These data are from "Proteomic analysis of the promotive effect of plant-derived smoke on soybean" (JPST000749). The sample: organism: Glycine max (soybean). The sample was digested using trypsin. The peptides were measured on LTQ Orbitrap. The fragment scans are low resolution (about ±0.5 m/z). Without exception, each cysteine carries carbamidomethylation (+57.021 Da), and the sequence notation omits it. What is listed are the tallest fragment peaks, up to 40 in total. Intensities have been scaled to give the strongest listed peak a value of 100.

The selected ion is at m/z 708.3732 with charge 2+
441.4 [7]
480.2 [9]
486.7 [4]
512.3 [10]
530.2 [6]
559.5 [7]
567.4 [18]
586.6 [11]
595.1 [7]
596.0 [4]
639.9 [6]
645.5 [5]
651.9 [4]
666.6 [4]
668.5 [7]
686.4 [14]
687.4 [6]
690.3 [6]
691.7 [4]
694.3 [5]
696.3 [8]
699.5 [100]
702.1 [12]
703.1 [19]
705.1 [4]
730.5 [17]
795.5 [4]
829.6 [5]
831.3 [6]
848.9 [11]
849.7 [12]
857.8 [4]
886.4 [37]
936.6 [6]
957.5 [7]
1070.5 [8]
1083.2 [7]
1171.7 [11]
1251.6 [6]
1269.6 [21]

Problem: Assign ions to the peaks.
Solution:
| m/z | ion |
|---|---|
| 480.2 | y3 |
| 567.4 | y4 |
| 730.5 | y5 |
| 829.6 | y6 |
| 886.4 | y7 |
| 957.5 | y8 |
| 1070.5 | y9 |
| 1171.7 | y10 |
| 586.6 | y10++ |
| 651.9 | y11++ |
| 530.2 | b5 |
| 686.4 | b7 |
| 936.6 | b9 |
| 1269.6 | b11 |
| 441.4 | b4-H2O |
| 512.3 | b5-H2O |
| 668.5 | b7-H2O |
| 831.3 | b8-H2O |
| 1251.6 | b11-H2O |
| 699.5 | prec-H2O++ |
| 687.4 | b7 13C |

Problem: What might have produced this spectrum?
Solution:
1) LMTLAGVYSFWK (99%)

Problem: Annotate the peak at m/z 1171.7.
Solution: Peak at m/z 1171.7, assigned y10: the last 10 residues (TLAGVYSFWK), charge 1+.